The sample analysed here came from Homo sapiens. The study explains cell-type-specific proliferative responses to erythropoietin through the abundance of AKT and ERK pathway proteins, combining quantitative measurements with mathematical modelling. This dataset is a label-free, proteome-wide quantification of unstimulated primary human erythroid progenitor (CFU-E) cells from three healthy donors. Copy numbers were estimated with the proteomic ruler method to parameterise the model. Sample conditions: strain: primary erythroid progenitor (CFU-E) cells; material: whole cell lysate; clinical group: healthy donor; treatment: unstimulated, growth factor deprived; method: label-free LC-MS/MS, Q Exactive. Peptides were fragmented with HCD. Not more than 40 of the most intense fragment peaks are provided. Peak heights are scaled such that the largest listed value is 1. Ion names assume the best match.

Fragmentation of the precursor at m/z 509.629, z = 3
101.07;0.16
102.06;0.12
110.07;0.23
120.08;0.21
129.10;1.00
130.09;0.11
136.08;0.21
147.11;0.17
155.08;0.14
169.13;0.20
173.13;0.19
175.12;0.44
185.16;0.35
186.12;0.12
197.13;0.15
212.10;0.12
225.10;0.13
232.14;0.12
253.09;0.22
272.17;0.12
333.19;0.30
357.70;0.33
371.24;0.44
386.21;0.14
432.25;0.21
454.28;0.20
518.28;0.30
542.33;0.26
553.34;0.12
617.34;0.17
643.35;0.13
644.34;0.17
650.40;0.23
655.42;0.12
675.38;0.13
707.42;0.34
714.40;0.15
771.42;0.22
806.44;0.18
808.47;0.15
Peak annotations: 175.12 = y1+; 371.24 = y3+; 186.12 = y3++; 518.28 = y4+; 617.34 = y5+; 714.40 = y6+; 357.70 = y6++; 771.42 = y7+; 386.21 = y7++; 643.35 = y12++; 542.33 = b5+; 655.42 = b6+; 454.28 = y4-CH4SO+; 553.34 = y5-CH4SO+; 650.40 = y6-CH4SO+; 707.42 = y7-CH4SO+; 808.47 = y8-CH4SO+; 101.07 = immonium Q
Putative peptide: KLATQLTGPVM[Oxidation]PVR [near certain]
Explained intensity: 46%
Bonds covered: 9 of 13
Source protein: Large ribosomal subunit protein eL13 (RPL13, P26373)
Measured neutral mass: 1525.865 Da
Order not shown by the fragments: K1-L2, A3-Q5, P12-V13